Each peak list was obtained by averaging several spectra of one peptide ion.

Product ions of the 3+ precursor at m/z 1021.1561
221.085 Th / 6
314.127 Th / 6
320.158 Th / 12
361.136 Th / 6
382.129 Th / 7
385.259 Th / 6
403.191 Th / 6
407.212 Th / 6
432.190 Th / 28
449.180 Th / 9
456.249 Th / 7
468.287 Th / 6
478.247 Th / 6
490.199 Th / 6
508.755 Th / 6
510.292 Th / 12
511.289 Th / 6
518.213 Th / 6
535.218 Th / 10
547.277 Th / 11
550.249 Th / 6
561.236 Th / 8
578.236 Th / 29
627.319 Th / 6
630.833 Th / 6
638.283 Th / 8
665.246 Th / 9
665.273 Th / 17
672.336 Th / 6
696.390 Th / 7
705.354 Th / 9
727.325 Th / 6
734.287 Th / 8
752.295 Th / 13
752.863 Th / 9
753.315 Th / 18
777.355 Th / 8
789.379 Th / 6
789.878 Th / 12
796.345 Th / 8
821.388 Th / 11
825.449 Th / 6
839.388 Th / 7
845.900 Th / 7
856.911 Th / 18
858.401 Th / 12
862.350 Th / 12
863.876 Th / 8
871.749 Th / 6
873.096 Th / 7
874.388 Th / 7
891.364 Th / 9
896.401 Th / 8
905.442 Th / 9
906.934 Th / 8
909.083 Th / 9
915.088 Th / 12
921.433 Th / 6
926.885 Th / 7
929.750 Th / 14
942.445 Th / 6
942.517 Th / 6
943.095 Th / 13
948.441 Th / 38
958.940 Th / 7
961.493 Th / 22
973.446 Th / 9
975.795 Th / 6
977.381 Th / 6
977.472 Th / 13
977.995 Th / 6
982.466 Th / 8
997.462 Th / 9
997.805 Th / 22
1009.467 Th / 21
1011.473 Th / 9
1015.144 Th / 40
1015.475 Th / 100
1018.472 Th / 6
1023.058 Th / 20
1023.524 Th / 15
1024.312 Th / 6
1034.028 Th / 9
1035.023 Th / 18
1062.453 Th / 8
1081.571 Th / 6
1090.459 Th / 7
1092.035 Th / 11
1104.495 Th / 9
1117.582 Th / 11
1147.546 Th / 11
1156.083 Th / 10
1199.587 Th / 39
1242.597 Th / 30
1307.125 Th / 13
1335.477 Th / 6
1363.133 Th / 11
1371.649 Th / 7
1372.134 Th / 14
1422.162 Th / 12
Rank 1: AFTEESSQDLLQAHDELWHQSVSYLK (confidence 99%)
Theoretical neutral mass: 3060.4465 Da
Ion assignments:
320.158: b3
382.129: HDE internal
510.292: y4
511.289: y4 M+1
550.249: a5
578.236: b5
630.833: y10²⁺
665.273: b6
696.390: y6
734.287: b7-H2O
752.295: b7
752.863: y12²⁺
821.388: y13²⁺
856.911: y14²⁺
862.350: b8-H2O
948.441: y24³⁺
961.493: y8
977.381: b9-H2O
977.472: y16²⁺
997.462: y25³⁺
997.805: y25³⁺ M+1
1015.144: p-H2O³⁺
1015.475: p-NH3³⁺
1034.028: y17²⁺
1090.459: b10-H2O
1147.546: y9
1242.597: y21²⁺
1307.125: y22²⁺
1363.133: y23-NH3²⁺
1371.649: y23²⁺
1372.134: y23²⁺ M+1
1422.162: y24²⁺

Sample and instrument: Species of origin: Zea mays. Fragment ions were generated by CID.